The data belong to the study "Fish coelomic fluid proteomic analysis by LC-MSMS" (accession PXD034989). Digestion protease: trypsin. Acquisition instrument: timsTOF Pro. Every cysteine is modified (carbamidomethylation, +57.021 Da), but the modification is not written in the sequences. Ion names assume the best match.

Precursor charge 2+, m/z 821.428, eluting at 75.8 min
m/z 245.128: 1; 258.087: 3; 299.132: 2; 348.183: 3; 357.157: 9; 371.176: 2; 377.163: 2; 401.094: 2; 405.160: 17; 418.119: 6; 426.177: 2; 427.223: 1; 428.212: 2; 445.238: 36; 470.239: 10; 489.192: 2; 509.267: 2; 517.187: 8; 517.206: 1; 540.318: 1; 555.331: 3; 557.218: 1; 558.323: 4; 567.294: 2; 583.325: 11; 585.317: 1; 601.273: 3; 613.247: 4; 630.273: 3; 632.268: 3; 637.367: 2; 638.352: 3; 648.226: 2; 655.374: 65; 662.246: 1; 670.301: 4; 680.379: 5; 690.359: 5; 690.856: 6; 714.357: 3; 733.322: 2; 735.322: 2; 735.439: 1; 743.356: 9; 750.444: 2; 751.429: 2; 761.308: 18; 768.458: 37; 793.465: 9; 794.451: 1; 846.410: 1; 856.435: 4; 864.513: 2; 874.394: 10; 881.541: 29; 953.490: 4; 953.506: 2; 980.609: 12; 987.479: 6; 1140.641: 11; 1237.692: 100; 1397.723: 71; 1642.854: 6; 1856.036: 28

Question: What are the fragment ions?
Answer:
ion	m/z
y3	348.18
y4	445.24
y5	558.32
y6	655.37
y7	768.46
y8	881.54
y9	980.61
y10	1140.64
y11	1237.69
y12	1397.72
b2	245.13
b3	405.16
b5	662.25
b6	761.31
b7	874.39
b8	987.48
y4-NH3	428.21
y6-H2O	637.37
y6-NH3	638.35
y7-H2O	750.44
y7-NH3	751.43
y8-NH3	864.51
y12-H2O^2+	690.36
y12-NH3^2+	690.86
a3	377.16
int PNS	299.13
int PCV	357.16
int CPC	418.12
int PCVI	470.24
int PLPNS	509.27
int CPCV	517.19
int PCVIL	583.33
int PCVILP	680.38

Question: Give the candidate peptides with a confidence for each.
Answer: IMCPCVILPLPNSK
Posterior probability: 99%

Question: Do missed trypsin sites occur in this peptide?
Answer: Count: 0.

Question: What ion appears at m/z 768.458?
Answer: m/z 768.458 is labelled y7, which refers to the last 7 residues (LPLPNSK), charge 1+.

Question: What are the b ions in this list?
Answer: b2, b3, b5, b6, b7 and b8.